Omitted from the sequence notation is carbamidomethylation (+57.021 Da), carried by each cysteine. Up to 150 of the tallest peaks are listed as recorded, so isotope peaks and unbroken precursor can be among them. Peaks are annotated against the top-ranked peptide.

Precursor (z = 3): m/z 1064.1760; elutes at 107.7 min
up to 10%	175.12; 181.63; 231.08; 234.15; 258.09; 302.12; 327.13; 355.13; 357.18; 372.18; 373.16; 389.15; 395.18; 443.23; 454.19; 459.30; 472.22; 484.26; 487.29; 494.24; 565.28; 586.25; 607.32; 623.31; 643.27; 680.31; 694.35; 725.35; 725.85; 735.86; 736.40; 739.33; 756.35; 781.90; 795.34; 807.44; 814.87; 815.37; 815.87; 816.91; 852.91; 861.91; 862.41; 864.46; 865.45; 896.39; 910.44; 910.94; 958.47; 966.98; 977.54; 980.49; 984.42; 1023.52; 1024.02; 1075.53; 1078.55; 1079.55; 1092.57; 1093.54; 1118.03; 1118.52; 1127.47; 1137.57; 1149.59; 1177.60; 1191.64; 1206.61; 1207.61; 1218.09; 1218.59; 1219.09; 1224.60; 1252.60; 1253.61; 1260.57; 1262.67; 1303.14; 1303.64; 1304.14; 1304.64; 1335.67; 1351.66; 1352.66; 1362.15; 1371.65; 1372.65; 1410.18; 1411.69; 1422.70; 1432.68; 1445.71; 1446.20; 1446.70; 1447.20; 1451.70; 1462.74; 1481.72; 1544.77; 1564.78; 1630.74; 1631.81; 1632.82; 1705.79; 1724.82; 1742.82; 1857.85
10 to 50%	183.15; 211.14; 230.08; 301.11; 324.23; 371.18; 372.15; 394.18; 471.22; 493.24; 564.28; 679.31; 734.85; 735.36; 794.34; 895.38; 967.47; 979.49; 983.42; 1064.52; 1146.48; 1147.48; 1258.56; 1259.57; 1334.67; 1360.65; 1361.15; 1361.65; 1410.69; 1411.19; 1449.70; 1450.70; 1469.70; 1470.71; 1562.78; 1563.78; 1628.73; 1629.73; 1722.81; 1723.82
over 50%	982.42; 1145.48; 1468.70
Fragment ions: 183.15 (internal PL-CO); 211.14 (internal PL); 230.08 (b2); 231.08 (b2 iso1); 234.15 (y2); 258.09 (internal CP); 301.11 (b3); 302.12 (b3 iso1); 324.23 (internal PLL); 355.13 (b4-NH3); 357.18 (internal LQD); 371.18 (internal ICP); 372.15 (b4); 372.18 (internal ICP iso1); 373.16 (b4 iso1); 389.15 (internal DIC); 394.18 (y3); 395.18 (y3 iso1); 443.23 (a5); 454.19 (b5-NH3); 471.22 (b5); 472.22 (b5 iso1); 484.26 (internal ICPL); 487.29 (internal PLLY); 493.24 (y4); 494.24 (internal HLQD); 564.28 (y5); 565.28 (y5 iso1); 586.25 (b6); 643.27 (b7); 679.31 (y6); 680.31 (y6 iso1); 725.35 (b14++); 725.85 (b14++ iso1); 734.85 (y13++); 735.36 (y13++ iso1); 735.86 (y13++ iso2); 739.33 (b8-NH3); 756.35 (b8); 781.90 (b15++); 794.34 (y7); 795.34 (y7 iso1); 814.87 (y14++); 815.37 (y14++ iso1); 815.87 (y14++ iso2); 852.91 (b16-H2O++); 861.91 (b16++); 862.41 (y15-H2O++); 895.38 (y8); 896.39 (y8 iso1); 910.44 (b17++); 910.94 (b17++ iso1); 958.47 (b18-NH3++); 966.98 (b18++); 967.47 (b18++ iso1); 982.42 (y9); 983.42 (y9 iso1); 984.42 (y9 iso2); 1023.52 (b19++); 1024.02 (b19++ iso1); 1093.54 (b11); 1118.03 (y19++); 1118.52 (y19++ iso1); 1127.47 (y10-H2O); 1145.48 (y10); 1146.48 (y10 iso1); 1147.48 (y10 iso2); 1206.61 (b12); 1207.61 (b12 iso1); 1218.09 (y21++); 1218.59 (y21++ iso1); 1219.09 (y21++ iso2); 1258.56 (y11); 1259.57 (y11 iso1); 1260.57 (y11 iso2); 1303.14 (y23++); 1303.64 (y23++ iso1); 1304.14 (y23++ iso2); 1304.64 (y23++ iso3); 1334.67 (b13); 1335.67 (b13 iso1); 1360.65 (y24++); 1361.15 (y24++ iso1); 1361.65 (y24++ iso2); 1362.15 (y24++ iso3); 1371.65 (y12); 1372.65 (y12 iso1); 1410.18 (y25++); 1410.69 (y25++ iso1); 1411.19 (y25++ iso2); 1411.69 (y25++ iso3); 1432.68 (b14-NH3); 1445.71 (y26++); 1446.20 (y26++ iso1); 1446.70 (y26++ iso2); 1447.20 (y26++ iso3); 1449.70 (b14); 1450.70 (b14 iso1); 1451.70 (b14 iso2); 1468.70 (y13); 1469.70 (y13 iso1); 1470.71 (y13 iso2); 1544.77 (b15-H2O); 1562.78 (b15); 1563.78 (b15 iso1); 1564.78 (b15 iso2); 1628.73 (y14); 1629.73 (y14 iso1); 1630.74 (y14 iso2); 1705.79 (b16-NH3); 1722.81 (b16); 1723.82 (b16 iso1); 1724.82 (b16 iso2)
First choice: DNAAVDGISLHLQDICPLLYSTDDAVCSK
ID confidence: very strong
Calculated monoisotopic mass: 3189.4958 Da
Mass error: +3.2 ppm
Intensity explained: 87%
Backbone bonds with an ion: 25 of 28
Organism: Cricetulus griseus
Observed mass: 3189.506 Da
Residues the ladder does not order: D1-N2, S9-L10, S28-K29

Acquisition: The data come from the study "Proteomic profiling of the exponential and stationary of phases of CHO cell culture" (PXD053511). Taxon: Cricetulus griseus. A non-antibody-producing CHO-K1GS cell line was grown in shake flasks to compare the proteome of exponential and stationary growth phases. Cells were harvested at 96 h (exponential, n = 4 flasks) and at 168 h (stationary, n = 4 flasks) after seeding. Sample conditions: strain: CHO-K1GS (non-antibody producing); material: cell pellet; medium: CD FortiCHO with 4 mM L-glutamine; treatment: cycloheximide before harvest; dose: 100 µg/ml for 5 min; time: 96 h (exponential phase). Proteins were cut into peptides with trypsin. Tandem mass spectra were obtained on Orbitrap Eclipse by means of HCD fragmentation.